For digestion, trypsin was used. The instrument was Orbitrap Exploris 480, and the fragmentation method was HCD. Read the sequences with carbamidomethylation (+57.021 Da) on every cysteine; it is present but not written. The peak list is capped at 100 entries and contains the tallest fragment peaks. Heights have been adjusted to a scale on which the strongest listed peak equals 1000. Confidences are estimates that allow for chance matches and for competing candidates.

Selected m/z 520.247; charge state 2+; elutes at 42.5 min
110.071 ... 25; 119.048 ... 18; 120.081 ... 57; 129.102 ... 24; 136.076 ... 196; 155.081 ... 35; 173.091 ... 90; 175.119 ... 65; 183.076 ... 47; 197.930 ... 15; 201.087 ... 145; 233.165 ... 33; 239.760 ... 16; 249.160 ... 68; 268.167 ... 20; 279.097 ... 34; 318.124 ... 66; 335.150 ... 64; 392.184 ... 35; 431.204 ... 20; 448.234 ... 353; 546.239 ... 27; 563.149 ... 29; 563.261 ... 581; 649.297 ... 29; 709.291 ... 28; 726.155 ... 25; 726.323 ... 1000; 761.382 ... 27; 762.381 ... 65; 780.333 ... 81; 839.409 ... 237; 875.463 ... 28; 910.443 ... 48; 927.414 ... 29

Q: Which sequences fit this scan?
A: EAIYDICR
Assignment confidence: near certain, 99%
Other candidates: none found

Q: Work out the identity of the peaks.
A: 726.323 (y5), 563.261 (y4), 448.234 (y3), 839.409 (y6), 136.076 (imm. Y), 201.087 (b2), 173.091 (a2), 318.124 (y2-NH3), 175.119 (y1), 335.150 (y2), 910.443 (y7), 183.076 (b2-H2O), 392.184 (int(IYD)), 279.097 (int(YD)), 709.291 (y5-NH3), 546.239 (y4-NH3), 431.204 (y3-NH3)

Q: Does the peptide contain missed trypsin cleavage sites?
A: Zero.

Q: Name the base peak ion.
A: Assignment for m/z 726.323: y5, i.e. the last 5 residues (YDICR), charge 1+.

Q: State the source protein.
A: Tubulin alpha-8 chain (Tuba8, Q6AY56), residues 207 to 214; it is shared, with other genes numbering 9.